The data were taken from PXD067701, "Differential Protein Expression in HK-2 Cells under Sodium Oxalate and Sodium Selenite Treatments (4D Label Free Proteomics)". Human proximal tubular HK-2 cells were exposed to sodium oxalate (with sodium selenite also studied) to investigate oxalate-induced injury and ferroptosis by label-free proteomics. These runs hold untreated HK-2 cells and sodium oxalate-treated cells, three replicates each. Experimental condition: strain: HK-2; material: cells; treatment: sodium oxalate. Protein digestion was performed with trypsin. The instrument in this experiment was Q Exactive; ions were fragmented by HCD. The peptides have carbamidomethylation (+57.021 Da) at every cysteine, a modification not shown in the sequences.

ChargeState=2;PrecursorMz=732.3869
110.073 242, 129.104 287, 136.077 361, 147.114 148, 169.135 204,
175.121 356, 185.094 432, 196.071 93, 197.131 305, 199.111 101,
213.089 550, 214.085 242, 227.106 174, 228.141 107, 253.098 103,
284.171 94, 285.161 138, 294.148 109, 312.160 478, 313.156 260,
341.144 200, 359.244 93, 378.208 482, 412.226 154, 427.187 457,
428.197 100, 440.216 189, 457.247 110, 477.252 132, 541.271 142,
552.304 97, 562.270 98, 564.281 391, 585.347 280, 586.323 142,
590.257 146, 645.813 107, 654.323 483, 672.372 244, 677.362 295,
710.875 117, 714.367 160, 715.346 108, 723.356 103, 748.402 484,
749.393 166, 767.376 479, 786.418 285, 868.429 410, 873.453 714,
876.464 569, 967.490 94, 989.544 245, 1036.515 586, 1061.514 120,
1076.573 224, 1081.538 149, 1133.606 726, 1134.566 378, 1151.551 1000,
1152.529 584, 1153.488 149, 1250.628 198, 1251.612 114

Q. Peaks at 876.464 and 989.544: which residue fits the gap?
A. The distance between the peaks is 113.080, which fits the residue mass of leucine or isoleucine (L/I), 113.084.

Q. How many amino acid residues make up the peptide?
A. Number of residues: 15.

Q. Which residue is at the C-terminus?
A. Arginine, i.e. R.

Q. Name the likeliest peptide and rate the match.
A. GSSVGSLQALSSSQR (confidence 99%)

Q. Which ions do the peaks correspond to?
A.
y11	1133.606
y8	876.464
y7	748.402
y5	564.281
y1	175.121
y6	677.362
b4-H2O	313.156
y9	989.544
b3-H2O	214.085
y10	1076.573
y4	477.252